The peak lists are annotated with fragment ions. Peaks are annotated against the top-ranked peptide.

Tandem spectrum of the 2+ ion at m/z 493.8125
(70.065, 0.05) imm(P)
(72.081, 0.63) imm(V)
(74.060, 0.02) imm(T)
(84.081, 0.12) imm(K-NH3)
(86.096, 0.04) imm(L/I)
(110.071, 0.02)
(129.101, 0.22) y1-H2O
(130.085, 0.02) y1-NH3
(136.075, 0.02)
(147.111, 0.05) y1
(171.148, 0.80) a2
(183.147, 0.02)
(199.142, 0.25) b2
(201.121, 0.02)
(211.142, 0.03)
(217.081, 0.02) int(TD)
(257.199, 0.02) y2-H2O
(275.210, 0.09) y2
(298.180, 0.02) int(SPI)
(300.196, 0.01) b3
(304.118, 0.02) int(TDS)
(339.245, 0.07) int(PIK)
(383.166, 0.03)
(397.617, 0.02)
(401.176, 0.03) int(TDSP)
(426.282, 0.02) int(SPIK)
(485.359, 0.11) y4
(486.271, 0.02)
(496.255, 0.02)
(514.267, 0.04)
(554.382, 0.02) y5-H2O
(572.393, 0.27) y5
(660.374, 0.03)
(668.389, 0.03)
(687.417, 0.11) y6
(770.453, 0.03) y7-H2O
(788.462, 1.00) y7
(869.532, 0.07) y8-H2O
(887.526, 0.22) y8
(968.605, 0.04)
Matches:
#1 VVTDSPIKK	0.99
Mass error: +30.0 ppm
Explained intensity: 93%
Bond coverage: 7 of 8
From protein: Versican core protein (VCAN, P13611)
Taxon: Homo sapiens
Order not shown by the fragments: P6-I7

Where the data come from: This sample is of Homo sapiens origin. Recorded for this sample: material: leukemic blasts; clinical group: acute myeloid leukemia; extract: MHC class I peptides. Undigested sample; no protease applied. Run on Q Exactive HF.